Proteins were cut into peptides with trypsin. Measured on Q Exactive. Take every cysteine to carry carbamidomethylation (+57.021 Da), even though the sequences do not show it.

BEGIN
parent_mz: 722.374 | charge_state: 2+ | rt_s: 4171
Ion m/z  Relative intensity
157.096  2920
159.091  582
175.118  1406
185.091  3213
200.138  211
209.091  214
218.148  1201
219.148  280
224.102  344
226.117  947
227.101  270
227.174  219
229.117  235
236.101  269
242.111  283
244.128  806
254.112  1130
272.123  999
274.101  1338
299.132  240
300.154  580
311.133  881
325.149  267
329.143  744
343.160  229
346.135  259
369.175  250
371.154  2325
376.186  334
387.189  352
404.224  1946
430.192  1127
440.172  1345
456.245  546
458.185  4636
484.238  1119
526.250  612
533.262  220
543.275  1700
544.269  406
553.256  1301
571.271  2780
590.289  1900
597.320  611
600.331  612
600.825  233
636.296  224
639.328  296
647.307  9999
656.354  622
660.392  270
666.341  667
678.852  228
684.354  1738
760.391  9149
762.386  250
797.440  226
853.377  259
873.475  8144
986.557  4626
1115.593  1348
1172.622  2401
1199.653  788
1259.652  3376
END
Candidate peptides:
1) SPSGEIILGGETQR [firm]
Mods: none
Chemical formula: C60H102N18O23
Backbone bonds with an ion: 12 of 13
Neutral mass: 1442.733 Da
Assignments: a2 (157.10), y1 (175.12), b2 (185.09), internal-PSG-H2O (224.10), internal-II (227.17), internal-PSG (242.11), a3 (244.13), b3-H2O (254.11), b3 (272.12), internal-SGE (274.10), internal-GEI (300.15), b4-H2O (311.13), b4 (329.14), internal-PSGE (371.15), y3 (404.22), a5 (430.19), b5-H2O (440.17), b5 (458.19), internal-PSGEI (484.24), y4 (533.26), a6 (543.28), b6-H2O (553.26), b6 (571.27), y5 (590.29), internal-PSGEII (597.32), y6 (647.31), a7 (656.35), b7-H2O (666.34), y13++ (678.85), b7 (684.35), y7 (760.39), b8 (797.44), y8 (873.48), y9 (986.56), y10 (1115.59), y11 (1172.62), y12 (1259.65)